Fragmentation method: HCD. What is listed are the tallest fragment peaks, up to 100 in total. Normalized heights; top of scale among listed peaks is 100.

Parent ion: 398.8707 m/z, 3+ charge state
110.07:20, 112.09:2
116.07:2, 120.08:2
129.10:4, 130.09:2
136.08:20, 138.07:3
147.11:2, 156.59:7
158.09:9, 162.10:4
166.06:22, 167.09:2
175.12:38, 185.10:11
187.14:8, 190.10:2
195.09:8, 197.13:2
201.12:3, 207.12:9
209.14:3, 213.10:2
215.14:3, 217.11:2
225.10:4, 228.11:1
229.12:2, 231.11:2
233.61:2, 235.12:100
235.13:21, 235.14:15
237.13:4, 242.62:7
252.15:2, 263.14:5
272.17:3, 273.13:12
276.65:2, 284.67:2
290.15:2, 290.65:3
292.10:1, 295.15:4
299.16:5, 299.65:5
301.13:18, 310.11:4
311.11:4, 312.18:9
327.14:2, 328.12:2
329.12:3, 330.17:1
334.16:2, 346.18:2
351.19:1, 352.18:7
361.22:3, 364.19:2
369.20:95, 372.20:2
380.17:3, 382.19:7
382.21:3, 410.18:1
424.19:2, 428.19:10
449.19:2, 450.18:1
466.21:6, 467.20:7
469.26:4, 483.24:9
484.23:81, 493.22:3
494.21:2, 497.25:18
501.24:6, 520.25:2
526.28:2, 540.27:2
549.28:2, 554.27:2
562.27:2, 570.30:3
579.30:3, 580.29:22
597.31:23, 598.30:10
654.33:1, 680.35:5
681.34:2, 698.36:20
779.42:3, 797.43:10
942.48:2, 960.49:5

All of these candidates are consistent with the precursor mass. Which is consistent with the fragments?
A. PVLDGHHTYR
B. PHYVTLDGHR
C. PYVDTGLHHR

PHYVTLDGHR (B). Count of matched b and y ions: 3 for A, 17 for B and 4 for C.

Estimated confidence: 99%
Assigned peaks: y1 = 175.12 | y2 = 312.18 | y2++ = 156.59 | y3 = 369.20 | y3++ = 185.10 | y4 = 484.23 | y4++ = 242.62 | y5 = 597.31 | y5++ = 299.16 | y6 = 698.36 | y7 = 797.43 | y8 = 960.49 | y9++ = 549.28 | b2 = 235.12 | b4 = 497.25 | b5 = 598.30 | b5++ = 299.65 | y1-NH3 = 158.09 | y2-NH3 = 295.15 | y3-H2O = 351.19 | y3-NH3 = 352.18 | y4-H2O = 466.21 | y4-NH3 = 467.20 | y4-H2O++ = 233.61 | y5-H2O = 579.30 | y5-H2O++ = 290.15 | y6-H2O = 680.35 | y6-NH3 = 681.34 | y7-H2O = 779.42 | y8-H2O = 942.48 | y9-H2O++ = 540.27 | b2-H2O = 217.11 | b3-H2O = 380.17 | b5-H2O = 580.29 | b5-H2O++ = 290.65 | a2 = 207.12 | a4 = 469.26 | a5 = 570.30 | GH-CO internal = 167.09 | TL-CO internal = 187.14 | GH internal = 195.09 | TL-H2O internal = 197.13 | VT internal = 201.12 | TL internal = 215.14 | LD internal = 229.12 | YV-CO internal = 235.14 | YV internal = 263.14 | HY-CO internal = 273.13 | HY internal = 301.13 | DGH internal = 310.11 | TLD internal = 330.17 | YVT-H2O internal = 346.18 | YVT internal = 364.19 | HYVT internal = 501.24 | imm. H = 110.07 | imm. R-NH3 = 112.09 | imm. Y = 136.08